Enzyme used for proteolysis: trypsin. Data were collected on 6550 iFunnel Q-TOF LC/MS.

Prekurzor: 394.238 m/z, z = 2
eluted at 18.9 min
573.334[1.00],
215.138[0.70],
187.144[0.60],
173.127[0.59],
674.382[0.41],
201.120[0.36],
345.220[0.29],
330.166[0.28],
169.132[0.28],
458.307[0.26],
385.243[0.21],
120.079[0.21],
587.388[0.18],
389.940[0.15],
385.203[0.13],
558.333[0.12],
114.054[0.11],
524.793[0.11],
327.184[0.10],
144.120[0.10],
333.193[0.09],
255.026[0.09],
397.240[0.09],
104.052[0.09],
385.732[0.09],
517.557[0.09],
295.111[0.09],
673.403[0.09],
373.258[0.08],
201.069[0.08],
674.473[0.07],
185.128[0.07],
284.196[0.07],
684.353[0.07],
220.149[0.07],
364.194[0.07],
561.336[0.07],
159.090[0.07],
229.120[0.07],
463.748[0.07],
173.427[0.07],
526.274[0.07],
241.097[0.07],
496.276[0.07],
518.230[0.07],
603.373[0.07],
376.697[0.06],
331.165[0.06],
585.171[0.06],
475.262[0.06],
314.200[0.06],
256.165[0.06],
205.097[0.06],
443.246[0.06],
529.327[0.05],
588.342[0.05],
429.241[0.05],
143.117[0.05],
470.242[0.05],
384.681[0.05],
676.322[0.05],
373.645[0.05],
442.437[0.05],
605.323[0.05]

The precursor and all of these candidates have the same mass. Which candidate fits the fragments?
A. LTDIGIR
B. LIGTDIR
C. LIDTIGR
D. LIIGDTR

A
Compare the matched b and y ions: 7 for A, 3 for B, 3 for C and 1 for D.

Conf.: secure
Matched peaks: 345.220 is y3; 458.307 is y4; 573.334 is y5; 674.382 is y6; 215.138 is b2; 330.166 is b3; 443.246 is b4; 187.144 is a2; 284.196 is int. IGI